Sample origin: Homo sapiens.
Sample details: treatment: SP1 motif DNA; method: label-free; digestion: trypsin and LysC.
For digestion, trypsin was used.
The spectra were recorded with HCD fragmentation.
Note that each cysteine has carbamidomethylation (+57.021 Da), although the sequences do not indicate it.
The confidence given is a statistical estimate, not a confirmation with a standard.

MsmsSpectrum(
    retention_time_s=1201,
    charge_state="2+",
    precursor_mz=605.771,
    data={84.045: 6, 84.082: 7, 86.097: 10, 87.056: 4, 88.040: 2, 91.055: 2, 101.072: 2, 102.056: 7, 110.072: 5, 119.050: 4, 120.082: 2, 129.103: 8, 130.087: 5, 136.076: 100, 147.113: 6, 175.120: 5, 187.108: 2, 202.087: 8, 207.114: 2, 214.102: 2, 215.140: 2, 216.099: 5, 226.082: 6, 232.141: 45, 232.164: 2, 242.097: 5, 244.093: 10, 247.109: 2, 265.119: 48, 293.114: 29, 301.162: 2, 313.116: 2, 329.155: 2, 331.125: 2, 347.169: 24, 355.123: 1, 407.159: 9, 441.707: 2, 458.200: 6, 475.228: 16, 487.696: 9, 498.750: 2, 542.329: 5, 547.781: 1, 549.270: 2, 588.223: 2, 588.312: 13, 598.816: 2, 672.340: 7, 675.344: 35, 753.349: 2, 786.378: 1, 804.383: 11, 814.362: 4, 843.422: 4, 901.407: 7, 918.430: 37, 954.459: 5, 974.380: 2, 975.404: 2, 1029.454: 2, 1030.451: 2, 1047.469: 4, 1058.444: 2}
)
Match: YENESLQN[+0.9840]GR
Match confidence: high, 99%
PTMs: deamidation on N8
Chemical formula: C49H75N15O21
Theoretical neutral mass: 1209.5262 Da
Neutral mass: 1209.527 Da
Order not shown by the fragments: none
Labelled peaks: 175.12 y1+ | 232.14 y2+ | 347.17 y3+ | 475.23 y4+ | 588.31 y5+ | 675.34 y6+ | 804.38 y7+ | 918.43 y8+ | 1047.47 y9+ | 293.11 b2+ | 407.16 b3+ | 458.20 y4-NH3+ | 786.38 y7-H2O+ | 901.41 y8-NH3+ | 1029.45 y9-H2O+ | 1030.45 y9-NH3+ | 265.12 a2+ | 216.10 internal EN-CO | 226.08 internal EN-H2O | 244.09 internal EN | 313.12 internal NES-H2O | 331.13 internal NES | 84.05 immonium E-H2O | 86.10 immonium L/I | 87.06 immonium N | 101.07 immonium Q | 102.06 immonium E | 136.08 immonium Y